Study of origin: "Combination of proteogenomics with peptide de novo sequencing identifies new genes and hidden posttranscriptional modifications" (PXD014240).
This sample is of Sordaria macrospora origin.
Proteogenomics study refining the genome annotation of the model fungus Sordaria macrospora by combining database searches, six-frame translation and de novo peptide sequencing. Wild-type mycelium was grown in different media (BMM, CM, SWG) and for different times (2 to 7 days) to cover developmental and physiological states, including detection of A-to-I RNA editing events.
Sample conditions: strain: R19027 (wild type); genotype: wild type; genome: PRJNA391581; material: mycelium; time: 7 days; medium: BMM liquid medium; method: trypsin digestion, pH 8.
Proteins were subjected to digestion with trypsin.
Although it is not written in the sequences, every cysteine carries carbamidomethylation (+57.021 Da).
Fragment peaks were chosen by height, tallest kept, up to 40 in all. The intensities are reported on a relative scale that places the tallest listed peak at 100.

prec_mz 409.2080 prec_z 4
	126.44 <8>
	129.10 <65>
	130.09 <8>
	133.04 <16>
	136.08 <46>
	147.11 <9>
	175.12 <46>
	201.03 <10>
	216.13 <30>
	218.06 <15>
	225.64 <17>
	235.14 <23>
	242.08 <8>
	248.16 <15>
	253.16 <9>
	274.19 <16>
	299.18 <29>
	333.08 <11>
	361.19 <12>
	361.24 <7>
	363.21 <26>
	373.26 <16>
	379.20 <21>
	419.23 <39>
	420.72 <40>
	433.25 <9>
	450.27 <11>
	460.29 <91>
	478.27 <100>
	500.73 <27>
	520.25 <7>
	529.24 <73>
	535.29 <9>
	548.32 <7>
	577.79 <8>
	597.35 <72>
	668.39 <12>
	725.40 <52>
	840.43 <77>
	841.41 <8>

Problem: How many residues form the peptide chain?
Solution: A total of 15 residues.

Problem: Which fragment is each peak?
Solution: 478.27: b4 | 460.29: y4 | 840.43: y8 | 529.24: y10++ | 597.35: y5 | 725.40: y7 | 136.08: imm Y | 175.12: y1 | 420.72: y8++ | 419.23: int YVVG | 216.13: b2 | 299.18: y5++ | 500.73: y9++ | 363.21: y7++ | 379.20: b3 | 133.04: imm C(cam) | 274.19: y2 | 373.26: y3 | 218.06: int GC | 361.19: b3-H2O | 668.39: y6 | 450.27: a4 | 333.08: int GCD | 520.25: y10-H2O++

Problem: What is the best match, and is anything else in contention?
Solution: SKYVVGCDGAHSVVR (confidence 99%)

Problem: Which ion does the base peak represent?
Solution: m/z 478.27 is due to b4, that is, the first 4 residues (SKYV), charge 1+.